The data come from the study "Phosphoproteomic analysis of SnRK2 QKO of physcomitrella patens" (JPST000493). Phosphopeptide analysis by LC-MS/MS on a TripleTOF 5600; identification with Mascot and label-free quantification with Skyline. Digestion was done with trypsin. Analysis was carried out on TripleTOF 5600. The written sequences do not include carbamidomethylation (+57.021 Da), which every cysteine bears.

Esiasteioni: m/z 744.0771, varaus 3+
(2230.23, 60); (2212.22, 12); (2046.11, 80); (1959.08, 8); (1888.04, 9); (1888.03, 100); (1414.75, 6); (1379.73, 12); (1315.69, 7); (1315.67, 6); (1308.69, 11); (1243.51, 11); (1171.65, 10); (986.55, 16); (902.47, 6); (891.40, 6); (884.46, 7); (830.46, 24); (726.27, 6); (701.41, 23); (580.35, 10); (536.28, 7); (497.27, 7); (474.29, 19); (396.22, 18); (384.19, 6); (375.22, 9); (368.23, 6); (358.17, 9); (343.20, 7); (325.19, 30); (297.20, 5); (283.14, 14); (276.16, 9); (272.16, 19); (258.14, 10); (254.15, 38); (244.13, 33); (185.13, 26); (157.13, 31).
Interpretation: ALSAPANLIAHNAGVEGAVVVEK (prob. 99%)
Modified residues: none; Calculated monoisotopic mass: 2229.2117 Da; Cleavages seen: 12 of 22; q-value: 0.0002; Measured neutral mass: 2229.209 Da
Fragment annotation:
157.13 a2
185.13 b2
254.15 b3-H2O
258.14 y2-H2O
272.16 b3
276.16 y2
283.14 int. PAN
325.19 b4-H2O
343.20 b4
375.22 y3
396.22 int. PANL
474.29 y4
580.35 int. PANLIA
701.41 y7
830.46 y8
986.55 y10
1171.65 y12
1308.69 y13
1379.73 y14
1888.03 y19
1959.08 y20
2046.11 y21
2230.23 parent